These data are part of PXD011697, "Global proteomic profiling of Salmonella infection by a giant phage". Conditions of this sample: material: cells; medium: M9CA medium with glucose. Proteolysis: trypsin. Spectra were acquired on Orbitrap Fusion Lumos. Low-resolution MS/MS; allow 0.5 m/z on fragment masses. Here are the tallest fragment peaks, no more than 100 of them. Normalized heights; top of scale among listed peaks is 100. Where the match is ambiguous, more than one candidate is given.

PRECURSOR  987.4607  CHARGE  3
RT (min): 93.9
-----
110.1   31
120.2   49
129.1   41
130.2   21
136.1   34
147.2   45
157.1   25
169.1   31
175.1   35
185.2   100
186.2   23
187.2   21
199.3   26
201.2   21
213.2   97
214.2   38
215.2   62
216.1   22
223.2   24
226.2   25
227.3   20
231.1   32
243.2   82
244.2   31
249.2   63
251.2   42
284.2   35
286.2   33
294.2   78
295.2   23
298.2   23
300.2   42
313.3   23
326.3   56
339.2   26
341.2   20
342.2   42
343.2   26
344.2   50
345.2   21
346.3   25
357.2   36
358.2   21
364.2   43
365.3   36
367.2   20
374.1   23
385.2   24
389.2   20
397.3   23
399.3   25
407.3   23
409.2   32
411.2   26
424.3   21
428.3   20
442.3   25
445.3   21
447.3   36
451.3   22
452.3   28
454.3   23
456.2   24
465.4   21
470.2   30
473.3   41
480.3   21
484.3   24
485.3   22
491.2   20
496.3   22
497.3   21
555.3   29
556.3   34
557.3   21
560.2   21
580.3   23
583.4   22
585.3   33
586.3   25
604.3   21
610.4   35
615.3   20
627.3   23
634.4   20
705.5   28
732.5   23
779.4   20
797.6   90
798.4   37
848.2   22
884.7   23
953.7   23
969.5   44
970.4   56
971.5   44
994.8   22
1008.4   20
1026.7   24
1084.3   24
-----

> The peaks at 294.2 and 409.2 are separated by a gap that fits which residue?
Peak-to-peak difference 115.0; matches aspartate (D), residue mass 115.0.

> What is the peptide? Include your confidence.
IETM(+15.99)FSAMQNVVPSHLC(+57.02)DTNLFDFK, probability 90% or IETMFSAM(+15.99)QNVVPSHLC(+57.02)DTNLFDFK, probability 5%
Too few site-determining ions to place the modification firmly.

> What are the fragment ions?
immonium H = 110.1 | immonium F = 120.2 | y1-H2O = 129.1 | y1 = 147.2 | a2 = 215.2 | b2 = 243.2 | y2 = 294.2 | b3 = 344.2 | y3 = 409.2 | b4 = 491.2 | y4 = 556.3 | y11²⁺ = 705.5 | y13²⁺ = 797.6 | y7 = 884.7 | y16²⁺ = 953.7

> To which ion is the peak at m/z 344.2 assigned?
Peak at m/z 344.2, assigned b3: the first 3 residues (IET), charge 1+.

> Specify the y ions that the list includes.
y1, y2, y3, y4, y7, y11, y13 and y16.

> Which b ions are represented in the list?
b2, b3 and b4.

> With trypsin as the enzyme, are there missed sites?
The peptide contains none.